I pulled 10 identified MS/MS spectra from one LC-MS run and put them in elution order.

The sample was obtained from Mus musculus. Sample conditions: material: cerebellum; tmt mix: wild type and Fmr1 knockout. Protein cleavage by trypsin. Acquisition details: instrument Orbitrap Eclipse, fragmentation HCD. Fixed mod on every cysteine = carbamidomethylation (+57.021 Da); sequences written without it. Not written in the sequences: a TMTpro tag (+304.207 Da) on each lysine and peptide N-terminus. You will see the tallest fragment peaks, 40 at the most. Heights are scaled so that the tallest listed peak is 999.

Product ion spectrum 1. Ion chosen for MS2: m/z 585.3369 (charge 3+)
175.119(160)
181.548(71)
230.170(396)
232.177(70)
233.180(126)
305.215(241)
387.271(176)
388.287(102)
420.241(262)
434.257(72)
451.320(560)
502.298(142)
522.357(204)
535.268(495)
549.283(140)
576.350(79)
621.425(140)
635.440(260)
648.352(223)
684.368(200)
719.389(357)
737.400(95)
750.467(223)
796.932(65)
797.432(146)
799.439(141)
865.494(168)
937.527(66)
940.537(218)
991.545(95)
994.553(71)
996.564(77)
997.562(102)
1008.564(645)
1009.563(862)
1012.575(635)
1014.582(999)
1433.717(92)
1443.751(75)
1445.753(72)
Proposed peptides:
- KEAEADDVLR [90%]
Bond coverage: 3 of 9; Protein match: Voltage-dependent N-type calcium channel subunit alpha-1B (Cacna1b, O55017); Measured neutral mass: 1752.989 Da
Assignments:
305.215 whole tag
684.368 b7^2
387.271 y3
175.119 y1
502.298 y4

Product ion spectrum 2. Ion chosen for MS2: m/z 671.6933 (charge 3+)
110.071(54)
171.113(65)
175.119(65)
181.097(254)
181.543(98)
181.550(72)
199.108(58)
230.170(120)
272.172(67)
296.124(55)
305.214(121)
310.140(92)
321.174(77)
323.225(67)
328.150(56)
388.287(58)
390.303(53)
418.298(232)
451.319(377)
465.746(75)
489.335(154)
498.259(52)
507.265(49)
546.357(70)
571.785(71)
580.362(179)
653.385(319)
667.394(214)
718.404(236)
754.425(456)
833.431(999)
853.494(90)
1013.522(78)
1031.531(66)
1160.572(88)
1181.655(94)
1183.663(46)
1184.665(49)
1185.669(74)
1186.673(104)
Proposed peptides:
- IAGGDDPTEVSSEK [99%]
Bond coverage: 11 of 13; Protein match: Kinesin family member 13B (Kif13b, A0A286YCV9); Measured neutral mass: 2012.058 Da
Assignments:
833.431 b6
754.425 y4
451.319 y1
181.097 internal PT-18
718.404 b5
418.298 b1
667.394 y3
580.362 y2
489.335 b2
305.214 whole tag
310.140 internal PTE-18
853.494 y5
1160.572 b9
1013.522 b8-18
546.357 b3
1031.531 b8
171.113 internal PT-28
199.108 internal PT
328.150 internal PTE
390.303 a1

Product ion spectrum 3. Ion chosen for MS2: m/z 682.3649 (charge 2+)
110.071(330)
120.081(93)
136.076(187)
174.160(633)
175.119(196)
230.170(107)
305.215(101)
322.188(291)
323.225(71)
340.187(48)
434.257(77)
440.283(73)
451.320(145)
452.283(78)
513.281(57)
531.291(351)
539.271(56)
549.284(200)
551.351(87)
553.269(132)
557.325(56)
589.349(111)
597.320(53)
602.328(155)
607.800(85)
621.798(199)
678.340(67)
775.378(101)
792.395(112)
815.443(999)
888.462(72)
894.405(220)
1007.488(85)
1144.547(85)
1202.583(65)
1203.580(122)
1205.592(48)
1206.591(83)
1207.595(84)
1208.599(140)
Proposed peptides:
- EDPELMLGR [99%]
Bond coverage: 5 of 8; Protein match: Serine/threonine-protein kinase mTOR (Mtor, Q9JLN9); Measured neutral mass: 1362.715 Da
Assignments:
815.443 y7
549.284 b2
175.119 y1
589.349 y5
775.378 b4
305.215 whole tag
434.257 b1
888.462 b5
340.187 internal PEL

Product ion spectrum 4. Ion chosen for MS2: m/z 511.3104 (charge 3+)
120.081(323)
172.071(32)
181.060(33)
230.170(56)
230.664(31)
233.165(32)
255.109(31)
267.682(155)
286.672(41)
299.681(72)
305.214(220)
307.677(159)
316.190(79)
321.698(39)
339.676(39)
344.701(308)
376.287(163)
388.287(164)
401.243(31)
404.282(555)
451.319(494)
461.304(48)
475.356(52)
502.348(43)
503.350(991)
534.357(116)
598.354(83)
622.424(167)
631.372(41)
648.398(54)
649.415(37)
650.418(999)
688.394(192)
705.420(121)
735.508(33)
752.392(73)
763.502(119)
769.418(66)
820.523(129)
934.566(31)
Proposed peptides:
- VVFLGNM[+15.9949]K [99%]
Bond coverage: 7 of 7; Protein match: Coronin-2B (Coro2b, Q8BH44); Measured neutral mass: 1530.909 Da
Assignments:
650.418 b3
503.350 b2
404.282 b1
451.319 y1
120.081 imm F
305.214 whole tag
622.424 a3
376.287 a1
267.682 y2-64^2
820.523 b5
705.420 y4-64
763.502 b4
534.357 y2-64
598.354 y2
752.392 y4-17
299.681 y2^2
769.418 y4
648.398 y3-64
475.356 a2
735.508 a4
172.071 internal GN
934.566 b6

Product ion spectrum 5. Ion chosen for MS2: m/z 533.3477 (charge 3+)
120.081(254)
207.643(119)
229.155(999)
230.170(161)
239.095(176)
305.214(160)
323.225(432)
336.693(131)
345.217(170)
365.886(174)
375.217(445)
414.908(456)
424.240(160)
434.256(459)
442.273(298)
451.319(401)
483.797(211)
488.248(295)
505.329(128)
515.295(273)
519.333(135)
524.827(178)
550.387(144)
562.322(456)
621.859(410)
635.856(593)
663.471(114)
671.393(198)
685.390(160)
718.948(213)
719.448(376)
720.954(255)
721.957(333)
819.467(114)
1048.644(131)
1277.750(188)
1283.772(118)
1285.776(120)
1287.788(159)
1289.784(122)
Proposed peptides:
- LRDFVLVK [90%]
Bond coverage: 4 of 7; Protein match: Histone acetyltransferase type B catalytic subunit (Hat1, Q8BY71); Measured neutral mass: 1597.021 Da
Assignments:
451.319 y1
120.081 imm F
524.827 b6^2
345.217 b3^2
305.214 whole tag
550.387 y2
1048.644 b6
663.471 y3
819.467 b4-17

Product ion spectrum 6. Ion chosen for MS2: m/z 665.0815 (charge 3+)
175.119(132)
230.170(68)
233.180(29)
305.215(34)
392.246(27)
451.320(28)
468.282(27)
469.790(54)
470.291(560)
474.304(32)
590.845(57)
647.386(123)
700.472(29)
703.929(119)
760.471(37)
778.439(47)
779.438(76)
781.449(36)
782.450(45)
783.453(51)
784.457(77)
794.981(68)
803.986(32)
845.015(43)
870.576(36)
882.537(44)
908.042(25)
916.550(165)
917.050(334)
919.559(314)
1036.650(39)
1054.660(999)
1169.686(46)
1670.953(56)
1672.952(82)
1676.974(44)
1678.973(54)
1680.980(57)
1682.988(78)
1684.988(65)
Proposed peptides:
- SKDPSGLLISVIR [99%]
Bond coverage: 10 of 12; Protein match: Exocyst complex component 4 (Exoc4, O35382); Measured neutral mass: 1992.223 Da
Assignments:
1054.660 y10
470.291 b3^2
175.119 y1
647.386 b7^2
703.929 b8^2
794.981 b10-18^2
590.845 b6^2
1169.686 y11
845.015 b11-17^2
1036.650 y10-18
760.471 b9^2
870.576 y8
305.215 whole tag
803.986 b10^2
474.304 y4
700.472 y6
392.246 b1
468.282 internal PSGLL

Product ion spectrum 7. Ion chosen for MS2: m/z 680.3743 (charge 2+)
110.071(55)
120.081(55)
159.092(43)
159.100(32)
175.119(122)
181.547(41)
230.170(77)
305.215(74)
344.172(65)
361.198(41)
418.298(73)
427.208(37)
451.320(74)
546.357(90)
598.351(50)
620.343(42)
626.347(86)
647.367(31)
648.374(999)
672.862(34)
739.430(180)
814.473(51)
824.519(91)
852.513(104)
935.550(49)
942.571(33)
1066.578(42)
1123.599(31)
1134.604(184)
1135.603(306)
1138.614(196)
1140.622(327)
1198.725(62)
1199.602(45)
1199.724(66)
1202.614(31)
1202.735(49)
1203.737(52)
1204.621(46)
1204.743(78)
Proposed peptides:
- SSFLIM[+15.9949]WR [99%]
Bond coverage: 5 of 7; Protein match: Vacuolar protein-sorting-associated protein 25 (Vps25, Q9CQ80); Measured neutral mass: 1358.734 Da
Assignments:
648.374 precursor-64^2
739.430 b4
175.119 y1
852.513 b5
824.519 a5
626.347 b3
305.215 whole tag
344.172 y2-17
120.081 imm F
598.351 a3
935.550 b6-64
159.092 imm W
361.198 y2

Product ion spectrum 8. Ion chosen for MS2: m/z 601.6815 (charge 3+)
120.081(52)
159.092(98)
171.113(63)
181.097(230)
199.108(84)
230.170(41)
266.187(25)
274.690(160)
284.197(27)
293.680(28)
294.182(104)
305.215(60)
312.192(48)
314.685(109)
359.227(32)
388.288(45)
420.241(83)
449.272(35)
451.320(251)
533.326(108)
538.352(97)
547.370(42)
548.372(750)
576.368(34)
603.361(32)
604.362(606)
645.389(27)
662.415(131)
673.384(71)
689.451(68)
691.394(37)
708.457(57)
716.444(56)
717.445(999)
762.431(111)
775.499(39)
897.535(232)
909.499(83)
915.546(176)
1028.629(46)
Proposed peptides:
- LTDGAFWGLSK [95%]
- LDTGAFWGLSK [5%]
These differ by one swap of neighbours.
Bond coverage: 6 of 10; Protein match: Leucine-rich repeats and immunoglobulin-like domains protein 1 (Lrig1, P70193); Measured neutral mass: 1802.023 Da
Assignments (best match):
451.320 y1
762.431 b5
159.092 imm W
538.352 y2
909.499 b6
673.384 b4-18
305.215 whole tag
708.457 y4
120.081 imm F
691.394 b4

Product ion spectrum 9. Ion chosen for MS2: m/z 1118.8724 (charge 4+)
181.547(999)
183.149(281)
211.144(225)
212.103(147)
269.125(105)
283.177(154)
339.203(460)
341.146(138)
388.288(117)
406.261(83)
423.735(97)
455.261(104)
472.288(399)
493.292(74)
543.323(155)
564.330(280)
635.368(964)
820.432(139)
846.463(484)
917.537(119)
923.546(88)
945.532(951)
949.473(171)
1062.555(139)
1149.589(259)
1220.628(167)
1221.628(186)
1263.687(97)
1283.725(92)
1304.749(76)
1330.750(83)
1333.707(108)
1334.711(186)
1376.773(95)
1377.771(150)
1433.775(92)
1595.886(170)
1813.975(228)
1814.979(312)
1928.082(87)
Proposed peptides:
- TSAAPGGVPLQPQDLEFTKLPNGLVIASLENYAPLSR [90%]
Bond coverage: 16 of 36; Protein match: Cytochrome b-c1 complex subunit 2, mitochondrial (Uqcrc2, Q9DB77); Measured neutral mass: 4471.460 Da
Assignments:
635.368 b4
945.532 b8
846.463 b7
339.203 internal PLQ
472.288 y4
1814.979 y17 13C
183.149 internal PL-28
564.330 b3
1149.589 y10
1813.975 y17
211.144 internal PL
1221.628 y11 13C
949.473 y8
1220.628 y11
543.323 y5
212.103 internal PN
820.432 y7
1062.555 y9
341.146 internal PQD
917.537 a8
1333.707 y12
269.125 internal PNG
455.261 y4-17
1283.725 b11
406.261 b1
493.292 b2

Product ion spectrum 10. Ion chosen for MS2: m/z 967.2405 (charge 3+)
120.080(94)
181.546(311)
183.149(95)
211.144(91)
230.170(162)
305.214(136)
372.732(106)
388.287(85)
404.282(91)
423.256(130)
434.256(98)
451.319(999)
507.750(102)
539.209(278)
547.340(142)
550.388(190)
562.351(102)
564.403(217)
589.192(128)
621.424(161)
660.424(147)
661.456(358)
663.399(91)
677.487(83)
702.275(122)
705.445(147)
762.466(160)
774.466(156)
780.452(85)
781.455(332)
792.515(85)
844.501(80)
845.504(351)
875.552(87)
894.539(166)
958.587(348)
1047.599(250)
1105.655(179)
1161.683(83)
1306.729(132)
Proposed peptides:
- VISTPPTPIFPISDDIGAIPIK [90%]
Bond coverage: 5 of 21; Protein match: Receptor-type tyrosine-protein phosphatase zeta (Ptprz1, B9EKR1); Measured neutral mass: 2898.700 Da
Assignments:
451.319 y1
661.456 y3
564.403 y2
705.445 b4
305.214 whole tag
120.080 imm F
404.282 b1